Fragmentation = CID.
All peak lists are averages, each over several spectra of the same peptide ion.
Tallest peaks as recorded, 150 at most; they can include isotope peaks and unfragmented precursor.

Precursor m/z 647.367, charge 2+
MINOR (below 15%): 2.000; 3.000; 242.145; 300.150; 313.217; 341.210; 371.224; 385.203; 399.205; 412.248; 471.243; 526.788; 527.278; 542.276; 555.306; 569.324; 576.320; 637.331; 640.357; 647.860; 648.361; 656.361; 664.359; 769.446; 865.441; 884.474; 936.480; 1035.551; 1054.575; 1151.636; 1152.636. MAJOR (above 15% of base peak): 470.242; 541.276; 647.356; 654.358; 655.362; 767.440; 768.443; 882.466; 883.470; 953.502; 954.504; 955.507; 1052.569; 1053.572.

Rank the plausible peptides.
AAVVADLLAAHSR
Probability: 0.99
Other candidates: none in contention

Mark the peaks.
242.15 b3, 300.15 internal ADL, 313.22 a4, 341.21 b4, 385.20 internal VVAD, 399.21 y3, 412.25 b5, 470.24 y4, 471.24 y4 isotope, 526.79 y10^2+, 527.28 b6, 541.28 y5, 542.28 y5 isotope, 576.32 y11^2+, 637.33 y6-NH3, 640.36 b7, 647.36 p^2+, 647.86 p^2+ isotope, 648.36 p^2+ 2nd isotope, 654.36 y6, 655.36 y6 isotope, 656.36 y6 2nd isotope, 767.44 y7, 768.44 y7 isotope, 769.45 y7 2nd isotope, 865.44 y8-NH3, 882.47 y8, 883.47 y8 isotope, 884.47 y8 2nd isotope, 936.48 y9-NH3, 953.50 y9, 954.50 y9 isotope, 955.51 y9 2nd isotope, 1035.55 y10-NH3, 1052.57 y10, 1053.57 y10 isotope, 1054.58 y10 2nd isotope, 1151.64 y11, 1152.64 y11 isotope

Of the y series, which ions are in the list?
y3, y4, y5, y6, y7, y8, y9, y10 and y11.

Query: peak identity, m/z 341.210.
m/z 341.210 = b4; the first 4 residues (AAVV), charge 1+.

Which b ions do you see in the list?
b3, b4, b5, b6 and b7.